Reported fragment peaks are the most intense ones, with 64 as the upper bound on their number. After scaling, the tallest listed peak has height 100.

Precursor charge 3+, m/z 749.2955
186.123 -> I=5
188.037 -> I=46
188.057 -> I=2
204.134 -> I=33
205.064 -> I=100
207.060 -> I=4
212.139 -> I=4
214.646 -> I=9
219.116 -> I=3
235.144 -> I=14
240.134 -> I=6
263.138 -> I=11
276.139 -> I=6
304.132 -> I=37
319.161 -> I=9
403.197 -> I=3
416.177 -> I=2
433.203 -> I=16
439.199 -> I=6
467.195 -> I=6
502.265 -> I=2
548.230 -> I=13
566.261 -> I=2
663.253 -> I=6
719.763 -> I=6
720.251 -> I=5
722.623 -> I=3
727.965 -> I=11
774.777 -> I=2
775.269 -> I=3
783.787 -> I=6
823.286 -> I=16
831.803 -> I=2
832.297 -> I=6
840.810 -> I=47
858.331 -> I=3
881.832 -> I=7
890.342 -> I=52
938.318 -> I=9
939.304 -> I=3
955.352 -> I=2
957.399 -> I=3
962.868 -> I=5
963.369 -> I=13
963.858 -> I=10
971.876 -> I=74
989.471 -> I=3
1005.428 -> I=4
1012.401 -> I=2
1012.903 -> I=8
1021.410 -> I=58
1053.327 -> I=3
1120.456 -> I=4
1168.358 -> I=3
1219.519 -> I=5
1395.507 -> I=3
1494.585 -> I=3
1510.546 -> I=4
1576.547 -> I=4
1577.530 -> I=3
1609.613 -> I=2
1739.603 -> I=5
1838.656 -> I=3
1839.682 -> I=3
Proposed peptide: GM(+15.99)VYVNQNRDDDC(+57.02)DDNDGK [99%]
Theoretical neutral mass: 2244.8648 Da
Protein: Exodeoxyribonuclease 1 (EXO1, P39875)
Protein positions: 609-627
Stretches of unproven order: G1-M2, N8-R9, G18-K19
Peak labels: 186.123: y2-H2O, 204.134: y2, 205.064: b2, 235.144: int VY-CO, 240.134: b3-CH4SO, 263.138: int VY, 276.139: a3, 304.132: b3, 319.161: y3, 403.197: b4-CH4SO, 416.177: y4-NH3, 433.203: y4, 439.199: a4, 467.195: b4, 502.265: b5-CH4SO, 548.230: y5, 566.261: b5, 663.253: y6, 719.763: y12^2+, 727.965: prec-CH4SO^3+, 774.777: y13-H2O^2+, 775.269: y13-NH3^2+, 783.787: y13^2+, 823.286: y7, 831.803: y14-H2O^2+, 832.297: y14-NH3^2+, 840.810: y14^2+, 881.832: y15-NH3^2+, 890.342: y15^2+, 938.318: y8, 955.352: b16-H2O^2+, 962.868: y16-H2O^2+, 963.369: y16-NH3^2+, 971.876: y16^2+, 1012.401: y17-H2O^2+, 1012.903: y17-NH3^2+, 1021.410: y17^2+, 1168.358: y10

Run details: The biological material was derived from Saccharomyces cerevisiae. Conditions of this sample: strain: VBD2070; material: meiotic cells; genotype: ndt80 deletion, Exo1-TAP, inducible CDC5; treatment: CDC5 induction; time: 8 h 15 min in meiosis (1 h 15 min after CDC5 induction); medium: sporulation medium; extract: Exo1-TAP pull-down, excised gel band. Enzymatic digestion was performed using trypsin. For these measurements the instrument was Q Exactive HF-X and fragmentation was done by HCD.